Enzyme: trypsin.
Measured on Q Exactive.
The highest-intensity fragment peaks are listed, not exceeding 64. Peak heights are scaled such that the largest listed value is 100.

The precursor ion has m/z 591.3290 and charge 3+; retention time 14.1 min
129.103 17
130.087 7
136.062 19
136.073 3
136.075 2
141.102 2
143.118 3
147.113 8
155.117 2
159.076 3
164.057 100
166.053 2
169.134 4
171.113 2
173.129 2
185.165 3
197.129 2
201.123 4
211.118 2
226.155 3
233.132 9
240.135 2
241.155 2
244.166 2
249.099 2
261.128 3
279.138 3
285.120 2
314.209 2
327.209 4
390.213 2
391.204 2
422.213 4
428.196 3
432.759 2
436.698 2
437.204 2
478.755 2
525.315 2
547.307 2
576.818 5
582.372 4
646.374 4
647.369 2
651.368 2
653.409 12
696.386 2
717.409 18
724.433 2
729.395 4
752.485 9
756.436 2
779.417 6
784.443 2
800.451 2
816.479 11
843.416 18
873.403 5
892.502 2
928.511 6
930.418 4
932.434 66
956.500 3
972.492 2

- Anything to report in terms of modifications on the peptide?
  Yes. Reportable: oxidation on M1 and oxidation on M15.

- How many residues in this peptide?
  The peptide has 16 residues.

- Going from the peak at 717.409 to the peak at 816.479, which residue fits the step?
  Observed 99.070, residue mass 99.068, matched to valine (V).

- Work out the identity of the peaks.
  147.113 = y1 | 391.204 = y3 | 547.307 = y4 | 646.374 = y5 | 717.409 = y6 | 816.479 = y7 | 756.436 = y14^2 | 261.128 = b2 | 843.416 = b8 | 422.213 = b8^2 | 956.500 = b9 | 478.755 = b9^2 | 129.103 = y1-H2O | 130.087 = y1-NH3 | 582.372 = y5-CH4SO | 653.409 = y6-CH4SO | 752.485 = y7-CH4SO | 724.433 = y14-CH4SO^2 | 197.129 = b2-CH4SO | 779.417 = b8-CH4SO | 892.502 = b9-CH4SO | 233.132 = a2 | 928.511 = a9

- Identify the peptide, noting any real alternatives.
  M[+15.9949]LGRTPGNIVAVRPM[+15.9949]K - 98%